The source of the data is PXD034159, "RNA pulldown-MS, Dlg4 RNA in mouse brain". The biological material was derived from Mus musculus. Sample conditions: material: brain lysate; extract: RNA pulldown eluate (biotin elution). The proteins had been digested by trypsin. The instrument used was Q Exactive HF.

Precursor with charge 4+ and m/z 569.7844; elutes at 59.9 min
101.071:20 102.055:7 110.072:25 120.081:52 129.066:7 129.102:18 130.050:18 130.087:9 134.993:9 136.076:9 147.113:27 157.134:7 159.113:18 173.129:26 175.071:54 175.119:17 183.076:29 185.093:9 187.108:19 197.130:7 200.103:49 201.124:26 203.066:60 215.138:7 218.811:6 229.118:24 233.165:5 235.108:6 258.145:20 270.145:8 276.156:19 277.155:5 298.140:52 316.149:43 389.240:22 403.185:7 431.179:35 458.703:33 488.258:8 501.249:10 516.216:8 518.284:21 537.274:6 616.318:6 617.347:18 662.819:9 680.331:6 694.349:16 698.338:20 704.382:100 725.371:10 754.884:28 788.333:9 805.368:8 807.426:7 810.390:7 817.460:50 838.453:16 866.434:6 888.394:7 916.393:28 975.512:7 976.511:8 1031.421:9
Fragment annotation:
y1 +K: 147.113
y2 +E: 276.156
y3 +I: 389.240
y4 +E: 518.284
y5 +V: 617.347
y6 +S: 704.382
y7 +L: 817.460
b2 +DS: 203.066
b3 +L: 316.149
b4 +D: 431.179
y1-H2O: 129.102
y1-NH3: 130.087
y2-H2O: 258.145
y4-NH3: 501.249
y15-NH3^2+: 866.434
b3-H2O: 298.140
a2: 175.071
a4: 403.185
int SV-CO: 159.113
int SL-CO: 173.129
int PS: 185.093
int SV: 187.108
int SL: 201.124
int LD: 229.118
int SF: 235.108
imm Q: 101.071
imm E: 102.055
imm H: 110.072
imm F: 120.081
Best candidate: DSLDPSFTHAM[+15.9949]QLLSVEIEK - 99%
Modifications: oxidation on M11; Formula: C99H158N24O35S; Calculated mass: 2275.1042 Da; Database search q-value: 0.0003; Species: Mus musculus; Neutral mass: 2275.108 Da; Stretches of unproven order: D1-S2, P5-L13